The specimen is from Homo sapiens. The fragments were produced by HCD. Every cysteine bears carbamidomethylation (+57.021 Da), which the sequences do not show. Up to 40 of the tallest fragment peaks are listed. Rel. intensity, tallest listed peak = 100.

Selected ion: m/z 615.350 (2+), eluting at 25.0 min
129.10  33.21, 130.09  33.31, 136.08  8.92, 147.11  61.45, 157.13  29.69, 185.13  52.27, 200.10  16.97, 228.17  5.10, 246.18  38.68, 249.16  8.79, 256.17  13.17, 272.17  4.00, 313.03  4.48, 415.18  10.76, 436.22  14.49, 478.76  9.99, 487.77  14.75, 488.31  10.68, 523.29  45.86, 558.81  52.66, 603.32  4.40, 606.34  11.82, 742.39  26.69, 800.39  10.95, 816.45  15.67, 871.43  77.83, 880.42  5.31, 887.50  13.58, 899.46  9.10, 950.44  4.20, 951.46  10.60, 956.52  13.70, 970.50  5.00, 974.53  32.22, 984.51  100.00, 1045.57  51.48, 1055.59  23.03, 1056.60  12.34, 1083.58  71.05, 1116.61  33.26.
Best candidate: IAASAGRDEIVK [99%]
Modified residues: none | Elemental formula: C52H92N16O18 | Calculated monoisotopic mass: 1228.6776 Da | Bonds covered: 9 of 11 | Protein match: 26S proteasome non-ATPase regulatory subunit 10 (PSMD10, O75832) | Location: 79-90
Explained peaks: y1-H2O 129.10, y1-NH3 130.09, y1 147.11, a2 157.13, b2 185.13, a3 228.17, y2 246.18, b3 256.17, b9++ 436.22, y9-H2O++ 478.76, y9++ 487.77, y4 488.31, y10++ 523.29, y11++ 558.81, prec-H2O++ 606.34, b8 742.39, y7 816.45, b9 871.43, y8 887.50, y9-H2O 956.52, y9 974.53, b10 984.51, y10 1045.57, a11 1055.59, b11 1083.58, y11 1116.61